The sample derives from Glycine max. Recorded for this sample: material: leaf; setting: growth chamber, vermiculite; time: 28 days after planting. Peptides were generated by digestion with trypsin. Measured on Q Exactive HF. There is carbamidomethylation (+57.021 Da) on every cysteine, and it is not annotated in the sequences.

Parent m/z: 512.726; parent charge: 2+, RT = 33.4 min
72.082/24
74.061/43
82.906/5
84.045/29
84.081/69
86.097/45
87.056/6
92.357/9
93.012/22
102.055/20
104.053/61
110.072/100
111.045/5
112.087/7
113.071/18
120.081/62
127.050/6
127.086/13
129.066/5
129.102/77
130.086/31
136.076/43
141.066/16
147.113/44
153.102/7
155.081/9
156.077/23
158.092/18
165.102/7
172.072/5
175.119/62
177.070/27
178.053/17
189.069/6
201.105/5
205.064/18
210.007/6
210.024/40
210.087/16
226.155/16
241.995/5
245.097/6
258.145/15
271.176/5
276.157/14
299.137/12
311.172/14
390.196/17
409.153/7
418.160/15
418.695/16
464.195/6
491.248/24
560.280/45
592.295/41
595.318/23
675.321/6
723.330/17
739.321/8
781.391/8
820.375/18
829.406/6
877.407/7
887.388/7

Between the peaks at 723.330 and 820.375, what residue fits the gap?
The two peaks differ by 97.045; this matches proline (P), residue mass 97.053.

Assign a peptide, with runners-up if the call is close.
M(ox)GPMTTNEK
Match confidence: strong

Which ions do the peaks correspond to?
{"imm. T": 74.06, "imm. E-H2O": 84.05, "imm. K-NH3": 84.08, "imm. N": 87.06, "imm. E": 102.06, "imm. M": 104.05, "y1-H2O": 129.10, "y1-NH3": 130.09, "b2-CH4SO": 141.07, "y1": 147.11, "a2": 177.07, "b2": 205.06, "y2-H2O": 258.15, "y2": 276.16, "y3": 390.20, "y4": 491.25, "y5": 592.30, "y6": 723.33, "y7": 820.38, "y8": 877.41}

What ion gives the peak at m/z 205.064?
m/z: 205.064 | Ion: b2 | Description: the first 2 residues (MG), charge 1+

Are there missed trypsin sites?
None present.

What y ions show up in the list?
y1, y2, y3, y4, y5, y6, y7 and y8.

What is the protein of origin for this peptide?
Uncharacterized protein (LOC100796365, I1LJW4), residues 349 to 357 (not unique: other genes encoding it, 1).